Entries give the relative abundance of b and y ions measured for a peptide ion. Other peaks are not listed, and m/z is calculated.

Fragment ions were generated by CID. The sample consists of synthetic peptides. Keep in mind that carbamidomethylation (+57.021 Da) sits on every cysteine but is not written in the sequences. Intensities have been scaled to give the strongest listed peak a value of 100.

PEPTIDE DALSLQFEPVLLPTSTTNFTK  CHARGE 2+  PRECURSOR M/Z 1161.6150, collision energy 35
BEGIN PEAKS
mz 387.1874 abund 1 = b4
mz 395.2289 abund 1 = y3
mz 509.2718 abund 2 = y4
mz 610.3195 abund 2 = y5
mz 611.8375 abund 2 = y11^2
mz 628.3301 abund 2 = b6
mz 661.3718 abund 1 = y12^2
mz 711.3672 abund 2 = y6
mz 774.4194 abund 2 = y14^2
mz 775.3985 abund 7 = b7
mz 798.3992 abund 2 = y7
mz 899.4469 abund 1 = y8
mz 904.4411 abund 21 = b8
mz 911.9829 abund 2 = y16^2
mz 996.4996 abund 100 = y9
mz 1068.5830 abund 1 = y19^2
mz 1100.5623 abund 9 = b10
mz 1109.5837 abund 38 = y10
mz 1213.6464 abund 19 = b11
mz 1222.6677 abund 16 = y11
mz 1321.7362 abund 1 = y12
mz 1326.7303 abund 41 = b12
mz 1418.7889 abund 85 = y13
mz 1524.8308 abund 2 = b14
mz 1547.8315 abund 20 = y14
mz 1694.9000 abund 11 = y15
mz 1813.9583 abund 2 = b17
mz 1822.9585 abund 5 = y16
mz 1936.0426 abund 1 = y17
END PEAKS

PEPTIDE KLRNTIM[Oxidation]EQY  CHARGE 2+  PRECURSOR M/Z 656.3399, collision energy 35
BEGIN PEAKS
mz 242.1863 abund 1 = b2
mz 307.1927 abund 1 = b5^2
mz 310.1397 abund 6 = y2
mz 398.2874 abund 5 = b3
mz 437.2524 abund 5 = b7^2
mz 439.1823 abund 2 = y3
mz 501.7737 abund 16 = b8^2
mz 512.3303 abund 5 = b4
mz 565.8030 abund 100 = b9^2
mz 586.2177 abund 10 = y4
mz 592.2924 abund 2 = y9^2
mz 613.3780 abund 4 = b5
mz 699.3018 abund 2 = y5
mz 726.4621 abund 30 = b6
mz 800.3495 abund 1 = y6
mz 873.4975 abund 20 = b7
mz 914.3924 abund 1 = y7
mz 1002.5401 abund 19 = b8
mz 1070.4935 abund 5 = y8
mz 1130.5986 abund 2 = b9
mz 1183.5776 abund 6 = y9
END PEAKS

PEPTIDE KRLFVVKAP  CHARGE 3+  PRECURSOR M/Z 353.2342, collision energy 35
BEGIN PEAKS
mz 116.0706 abund 61 = y1
mz 143.1053 abund 1 = b2^2
mz 158.1050 abund 1 = y3^2
mz 187.1077 abund 27 = y2
mz 207.6392 abund 18 = y4^2
mz 257.1734 abund 21 = y5^2
mz 273.1815 abund 5 = b4^2
mz 285.2033 abund 2 = b2
mz 315.2027 abund 34 = y3
mz 322.7158 abund 21 = b5^2
mz 330.7076 abund 12 = y6^2
mz 372.2500 abund 4 = b6^2
mz 387.2496 abund 4 = y7^2
mz 398.2874 abund 14 = b3
mz 414.2711 abund 100 = y4
mz 436.2975 abund 26 = b7^2
mz 465.3002 abund 39 = y8^2
mz 471.8160 abund 81 = b8^2
mz 513.3395 abund 24 = y5
mz 545.3558 abund 4 = b4
mz 644.4243 abund 2 = b5
mz 660.4079 abund 1 = y6
mz 743.4927 abund 17 = b6
mz 773.4920 abund 1 = y7
mz 871.5876 abund 1 = b7
END PEAKS

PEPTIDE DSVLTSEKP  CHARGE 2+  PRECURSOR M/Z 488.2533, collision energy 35
BEGIN PEAKS
mz 203.0663 abund 4 = b2
mz 244.1656 abund 7 = y2
mz 281.1476 abund 1 = y5^2
mz 302.1347 abund 15 = b3
mz 337.6896 abund 1 = y6^2
mz 373.2082 abund 5 = y3
mz 387.2238 abund 6 = y7^2
mz 415.2187 abund 20 = b4
mz 430.7216 abund 21 = b8^2
mz 430.7398 abund 21 = y8^2
mz 460.2402 abund 23 = y4
mz 516.2664 abund 14 = b5
mz 561.2878 abund 38 = y5
mz 603.2985 abund 4 = b6
mz 674.3719 abund 51 = y6
mz 732.3410 abund 26 = b7
mz 773.4404 abund 12 = y7
mz 860.4360 abund 100 = b8
mz 860.4724 abund 100 = y8
END PEAKS

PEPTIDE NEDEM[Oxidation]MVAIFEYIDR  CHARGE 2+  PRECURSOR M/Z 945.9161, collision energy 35
BEGIN PEAKS
mz 290.1459 abund 3 = y2
mz 359.1198 abund 1 = b3
mz 403.2299 abund 5 = y3
mz 478.2478 abund 1 = y7^2
mz 488.1623 abund 2 = b4
mz 513.7664 abund 1 = y8^2
mz 563.3006 abund 1 = y9^2
mz 566.2933 abund 25 = y4
mz 635.1978 abund 6 = b5
mz 695.3359 abund 27 = y5
mz 702.3385 abund 3 = y11^2
mz 766.2382 abund 12 = b6
mz 824.3733 abund 3 = y13^2
mz 842.4043 abund 100 = y6
mz 865.3066 abund 36 = b7
mz 888.8946 abund 2 = y14^2
mz 936.3438 abund 19 = b8
mz 955.4883 abund 41 = y7
mz 1026.5255 abund 92 = y8
mz 1049.4279 abund 41 = b9
mz 1125.5939 abund 24 = y9
mz 1196.4962 abund 13 = b10
mz 1256.6344 abund 14 = y10
mz 1325.5388 abund 13 = b11
mz 1403.6698 abund 8 = y11
mz 1488.6022 abund 5 = b12
mz 1532.7124 abund 4 = y12
mz 1601.6862 abund 5 = b13
mz 1647.7393 abund 6 = y13
mz 1716.7131 abund 3 = b14
END PEAKS

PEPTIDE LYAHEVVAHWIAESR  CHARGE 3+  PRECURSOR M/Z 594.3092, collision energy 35
BEGIN PEAKS
mz 175.1190 abund 4 = y1
mz 196.1004 abund 1 = y3^2
mz 243.1290 abund 7 = b4^2
mz 262.1510 abund 12 = y2
mz 277.1547 abund 11 = b2
mz 288.1610 abund 3 = y5^2
mz 307.6503 abund 1 = b5^2
mz 348.1918 abund 7 = b3
mz 357.1845 abund 6 = b6^2
mz 381.2007 abund 7 = y6^2
mz 391.1936 abund 6 = y3
mz 406.7187 abund 4 = b7^2
mz 442.2372 abund 5 = b8^2
mz 449.7301 abund 11 = y7^2
mz 462.2307 abund 28 = y4
mz 485.2487 abund 22 = y8^2
mz 485.2507 abund 22 = b4
mz 510.7667 abund 31 = b9^2
mz 534.7829 abund 10 = y9^2
mz 575.3148 abund 61 = y5
mz 584.3171 abund 27 = y10^2
mz 603.8063 abund 27 = b10^2
mz 614.2933 abund 10 = b5
mz 648.8384 abund 31 = y11^2
mz 660.3484 abund 21 = b11^2
mz 695.8669 abund 18 = b12^2
mz 713.3617 abund 10 = b6
mz 717.3679 abund 43 = y12^2
mz 752.8864 abund 100 = y13^2
mz 760.3882 abund 24 = b13^2
mz 761.3940 abund 66 = y6
mz 803.9042 abund 7 = b14^2
mz 812.4301 abund 11 = b7
mz 834.4181 abund 11 = y14^2
mz 883.4672 abund 20 = b8
mz 898.4530 abund 4 = y7
mz 969.4901 abund 3 = y8
mz 1020.5261 abund 8 = b9
mz 1068.5585 abund 1 = y9
mz 1167.6270 abund 1 = y10
mz 1296.6696 abund 1 = y11
mz 1319.6896 abund 1 = b11
END PEAKS

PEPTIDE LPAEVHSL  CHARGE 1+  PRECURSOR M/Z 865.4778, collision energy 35
BEGIN PEAKS
mz 282.1812 abund 1 = b3
mz 356.1928 abund 32 = y3
mz 411.2238 abund 6 = b4
mz 455.2613 abund 12 = y4
mz 510.2922 abund 20 = b5
mz 584.3038 abund 27 = y5
mz 647.3511 abund 100 = b6
mz 655.3409 abund 17 = y6
mz 734.3832 abund 72 = b7
mz 752.3937 abund 17 = y7
END PEAKS

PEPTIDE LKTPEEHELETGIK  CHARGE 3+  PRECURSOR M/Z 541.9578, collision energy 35
BEGIN PEAKS
mz 159.1128 abund 1 = y3^2
mz 209.6366 abund 1 = y4^2
mz 242.1863 abund 8 = b2
mz 260.1969 abund 1 = y2
mz 317.2183 abund 1 = y3
mz 330.7000 abund 1 = y6^2
mz 343.2340 abund 3 = b3
mz 349.6896 abund 1 = b6^2
mz 395.2213 abund 1 = y7^2
mz 418.2191 abund 5 = b7^2
mz 418.2660 abund 5 = y4
mz 463.7507 abund 2 = y8^2
mz 482.7404 abund 2 = b8^2
mz 528.2720 abund 9 = y9^2
mz 547.3086 abund 1 = y5
mz 569.3293 abund 1 = b5
mz 592.7933 abund 1 = y10^2
mz 603.8037 abund 1 = b10^2
mz 641.3197 abund 40 = y11^2
mz 654.3275 abund 1 = b11^2
mz 660.3926 abund 4 = y6
mz 682.8383 abund 14 = b12^2
mz 691.8436 abund 100 = y12^2
mz 739.3803 abund 3 = b13^2
mz 755.8910 abund 4 = y13^2
mz 789.4352 abund 4 = y7
mz 835.4308 abund 1 = b7
mz 926.4942 abund 1 = y8
mz 1055.5367 abund 1 = y9
mz 1184.5793 abund 1 = y10
mz 1281.6321 abund 1 = y11
END PEAKS

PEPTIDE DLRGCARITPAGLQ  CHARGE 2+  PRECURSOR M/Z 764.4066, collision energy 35
BEGIN PEAKS
mz 229.1183 abund 1 = b2
mz 260.1605 abund 1 = y2
mz 317.1819 abund 1 = y3
mz 385.2194 abund 1 = b3
mz 388.2191 abund 1 = y4
mz 415.2085 abund 1 = b7^2
mz 428.2560 abund 1 = y8^2
mz 442.2408 abund 1 = b4
mz 471.7505 abund 1 = b8^2
mz 485.2718 abund 2 = y5
mz 522.2744 abund 1 = b9^2
mz 572.3006 abund 1 = y11^2
mz 586.3195 abund 1 = y6
mz 602.2715 abund 1 = b5
mz 606.3193 abund 1 = b11^2
mz 634.8300 abund 2 = b12^2
mz 650.3511 abund 4 = y12^2
mz 673.3086 abund 1 = b6
mz 691.3721 abund 5 = b13^2
mz 706.8932 abund 100 = y13^2
mz 829.4097 abund 1 = b7
mz 855.5047 abund 1 = y8
mz 926.5418 abund 2 = y9
mz 942.4938 abund 1 = b8
mz 1043.5415 abund 1 = b9
mz 1086.5724 abund 1 = y10
mz 1140.5942 abund 1 = b10
mz 1143.5939 abund 6 = y11
mz 1211.6313 abund 1 = b11
mz 1268.6528 abund 1 = b12
mz 1299.6951 abund 1 = y12
mz 1381.7369 abund 1 = b13
END PEAKS

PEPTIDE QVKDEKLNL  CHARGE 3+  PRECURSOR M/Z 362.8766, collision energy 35
BEGIN PEAKS
mz 132.1019 abund 12 = y1
mz 178.6183 abund 1 = b3^2
mz 228.1343 abund 3 = b2
mz 236.1317 abund 1 = b4^2
mz 244.1656 abund 1 = y4^2
mz 246.1448 abund 2 = y2
mz 300.6530 abund 1 = b5^2
mz 356.2292 abund 2 = b3
mz 359.2289 abund 1 = y3
mz 364.7005 abund 1 = b6^2
mz 366.2003 abund 1 = y6^2
mz 421.2425 abund 3 = b7^2
mz 430.2478 abund 9 = y7^2
mz 478.2640 abund 100 = b8^2
mz 479.7820 abund 5 = y8^2
mz 487.3239 abund 8 = y4
mz 600.2988 abund 1 = b5
mz 616.3665 abund 4 = y5
mz 728.3937 abund 1 = b6
mz 731.3934 abund 1 = y6
END PEAKS

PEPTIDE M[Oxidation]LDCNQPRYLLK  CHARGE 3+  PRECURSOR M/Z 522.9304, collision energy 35
BEGIN PEAKS
mz 147.1128 abund 1 = y1
mz 187.1441 abund 1 = y3^2
mz 260.1969 abund 1 = y2
mz 261.1267 abund 5 = b2
mz 346.7263 abund 1 = y5^2
mz 373.2809 abund 1 = y3
mz 376.1537 abund 4 = b3
mz 395.2527 abund 11 = y6^2
mz 459.2820 abund 5 = y7^2
mz 516.3035 abund 7 = y8^2
mz 536.1843 abund 1 = b4
mz 536.3442 abund 1 = y4
mz 596.3188 abund 20 = y9^2
mz 597.7552 abund 3 = b9^2
mz 650.2272 abund 1 = b5
mz 653.8323 abund 100 = y10^2
mz 654.2972 abund 100 = b10^2
mz 692.4454 abund 1 = y5
mz 710.3743 abund 18 = y11^2
mz 710.8392 abund 18 = b11^2
mz 778.2858 abund 1 = b6
mz 789.4981 abund 1 = y6
mz 875.3386 abund 1 = b7
mz 917.5567 abund 1 = y7
mz 1194.5031 abund 1 = b9
END PEAKS

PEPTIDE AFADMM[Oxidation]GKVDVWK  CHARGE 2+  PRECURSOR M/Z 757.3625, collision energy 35
BEGIN PEAKS
mz 219.1128 abund 3 = b2
mz 290.1499 abund 2 = b3
mz 333.1921 abund 24 = y2
mz 405.1768 abund 7 = b4
mz 416.2398 abund 1 = y7^2
mz 432.2605 abund 25 = y3
mz 484.2224 abund 7 = b9^2
mz 536.2173 abund 8 = b5
mz 541.7359 abund 3 = b10^2
mz 547.2875 abund 17 = y4
mz 555.2777 abund 28 = y9^2
mz 591.2701 abund 2 = b11^2
mz 612.7912 abund 20 = y10^2
mz 646.3559 abund 16 = y5
mz 648.3098 abund 39 = y11^2
mz 683.2527 abund 31 = b6
mz 684.3098 abund 7 = b12^2
mz 721.8440 abund 12 = y12^2
mz 740.2742 abund 100 = b7
mz 774.4509 abund 4 = y6
mz 831.4723 abund 29 = y7
mz 868.3692 abund 5 = b8
mz 967.4376 abund 9 = b9
mz 978.5077 abund 14 = y8
mz 1082.4645 abund 24 = b10
mz 1109.5482 abund 10 = y9
mz 1181.5330 abund 27 = b11
mz 1224.5752 abund 6 = y10
mz 1295.6123 abund 5 = y11
mz 1367.6123 abund 10 = b12
END PEAKS